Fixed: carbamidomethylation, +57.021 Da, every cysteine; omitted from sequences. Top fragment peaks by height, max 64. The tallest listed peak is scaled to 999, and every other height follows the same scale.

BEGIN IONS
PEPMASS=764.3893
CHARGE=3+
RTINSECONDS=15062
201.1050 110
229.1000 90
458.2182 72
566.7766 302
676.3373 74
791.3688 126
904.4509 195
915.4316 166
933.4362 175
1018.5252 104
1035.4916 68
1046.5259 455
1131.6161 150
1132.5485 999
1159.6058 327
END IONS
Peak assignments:
| m/z | ion |
|---|---|
| 201.1050 | PM-CO internal |
| 229.1000 | PM internal |
| 458.2182 | b9-H2O++ |
| 566.7766 | y9++ |
| 676.3373 | y5 |
| 791.3688 | y6 |
| 904.4509 | y7 |
| 915.4316 | b9-H2O |
| 933.4362 | b9 |
| 1018.5252 | a10 |
| 1035.4916 | y8 |
| 1046.5259 | b10 |
| 1131.6161 | a11 |
| 1132.5485 | y9 |
| 1159.6058 | b11 |
Candidate: RFGLEGGESLIPMLDEMIQR 90%
Theoretical neutral mass: 2290.1450 Da | Mass error: +0.5 ppm | Share of listed intensity explained: 100% | Bond coverage: 7 of 19 | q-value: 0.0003 | Precursor neutral mass: 2290.146 Da

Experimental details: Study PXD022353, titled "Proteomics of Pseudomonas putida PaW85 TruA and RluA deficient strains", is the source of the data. The sample analysed here came from Pseudomonas putida KT2440. Experimental condition: strain: PaW85 (KT2440 isogenic); material: whole cells; genotype: truA deletion; medium: M9 glucose + casamino acids; time: mid-log phase. The enzyme used for digestion was trypsin. The spectra were recorded on LTQ Orbitrap XL.